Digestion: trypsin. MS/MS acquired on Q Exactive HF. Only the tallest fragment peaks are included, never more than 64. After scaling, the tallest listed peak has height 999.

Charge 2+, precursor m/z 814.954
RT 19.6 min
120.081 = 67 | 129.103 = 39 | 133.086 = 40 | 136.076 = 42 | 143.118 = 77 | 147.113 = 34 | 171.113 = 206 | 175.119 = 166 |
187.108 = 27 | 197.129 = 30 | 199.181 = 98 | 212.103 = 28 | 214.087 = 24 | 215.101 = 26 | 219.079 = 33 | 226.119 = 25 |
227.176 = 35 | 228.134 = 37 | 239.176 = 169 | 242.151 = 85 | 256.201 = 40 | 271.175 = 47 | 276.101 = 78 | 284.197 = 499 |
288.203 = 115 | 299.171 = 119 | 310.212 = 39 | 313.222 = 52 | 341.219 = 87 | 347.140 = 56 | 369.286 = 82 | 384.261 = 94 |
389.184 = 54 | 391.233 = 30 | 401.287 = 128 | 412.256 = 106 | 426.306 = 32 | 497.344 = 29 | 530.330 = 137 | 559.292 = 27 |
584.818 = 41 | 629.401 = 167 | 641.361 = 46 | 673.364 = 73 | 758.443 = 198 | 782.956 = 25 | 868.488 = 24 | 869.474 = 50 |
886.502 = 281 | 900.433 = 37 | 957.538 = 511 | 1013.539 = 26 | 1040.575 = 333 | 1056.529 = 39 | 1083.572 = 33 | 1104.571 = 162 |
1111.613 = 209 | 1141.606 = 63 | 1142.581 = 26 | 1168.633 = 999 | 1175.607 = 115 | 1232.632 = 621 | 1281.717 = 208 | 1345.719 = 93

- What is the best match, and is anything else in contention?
  IGIIGAM[+15.9949]AQEVEILR 0.99

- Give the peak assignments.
  a2 143.118; b2 171.113; y1 175.119; internal II-CO 199.181; internal AM[+15.9949] 219.079; internal II 227.176; internal IGA 242.151; a3 256.201; y2-NH3 271.175; internal GAM[+15.9949] 276.101; b3 284.197; y2 288.203; internal GIIG 341.219; internal M[+15.9949]AQ 347.140; y3-NH3 384.261; internal IGAM[+15.9949] 389.184; y3 401.287; y4 530.330; y5 629.401; y12-CH4SO^2 641.361; y12^2 673.364; y6 758.443; precursor-CH4SO^2 782.956; y7-H2O 868.488; y7-NH3 869.474; y7 886.502; y8 957.538; y9-CH4SO 1040.575; y9 1104.571; y10-CH4SO 1111.613; y11-CH4SO 1168.633; y10 1175.607; y11 1232.632; y12-CH4SO 1281.717; y12 1345.719

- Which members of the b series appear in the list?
  b2 and b3.

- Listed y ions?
  y1, y2, y3, y4, y5, y6, y7, y8, y9, y10, y11 and y12.

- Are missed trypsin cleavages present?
  The peptide contains none.

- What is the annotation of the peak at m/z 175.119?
  The peak at m/z 175.119 is the ion y1, which here means the last residue (R), charge 1+.